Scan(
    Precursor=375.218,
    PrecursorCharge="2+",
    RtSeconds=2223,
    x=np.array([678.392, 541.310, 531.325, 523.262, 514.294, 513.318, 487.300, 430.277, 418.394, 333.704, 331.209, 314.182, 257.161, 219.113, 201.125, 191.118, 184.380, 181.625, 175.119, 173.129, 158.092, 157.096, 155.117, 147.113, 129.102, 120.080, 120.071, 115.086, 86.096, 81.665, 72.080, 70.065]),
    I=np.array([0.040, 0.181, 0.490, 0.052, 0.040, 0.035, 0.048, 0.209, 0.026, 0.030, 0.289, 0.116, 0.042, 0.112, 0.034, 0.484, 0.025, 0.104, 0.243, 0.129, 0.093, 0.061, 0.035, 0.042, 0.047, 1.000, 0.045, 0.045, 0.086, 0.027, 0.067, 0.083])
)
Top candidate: AFTVGVR
Confidence in the match: 0.99
Modified residues: none | Explained intensity: 81% | Bonds covered: 5 of 6 | Observed mass: 748.421 Da
Fragment assignments: imm(F) = 120.080, y5 = 531.325, a2 = 191.118, y3 = 331.209, y1 = 175.119, y4 = 430.277, TV-28 internal = 173.129, y3-17 = 314.182, b2 = 219.113, y1-17 = 158.092, imm(V) = 72.080, VG internal = 157.096, VG-28 internal = 129.102, y2-17 = 257.161, y6 = 678.392, y5-17 = 514.294, y5-18 = 513.318, TV internal = 201.125

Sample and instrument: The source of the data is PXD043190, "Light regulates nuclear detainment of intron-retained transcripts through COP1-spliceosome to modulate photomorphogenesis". The sample was taken from Arabidopsis thaliana. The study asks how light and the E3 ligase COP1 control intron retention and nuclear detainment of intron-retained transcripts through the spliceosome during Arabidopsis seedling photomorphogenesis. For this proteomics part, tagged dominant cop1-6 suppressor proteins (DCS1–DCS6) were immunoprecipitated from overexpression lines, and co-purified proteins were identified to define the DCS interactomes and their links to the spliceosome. Recorded for this sample: genotype: DCS2 overexpression (YFP tag); treatment: immunoprecipitation bait DCS2 (YFP tag). The digestion used trypsin. MS2 spectra: HCD, acquired on Orbitrap Fusion.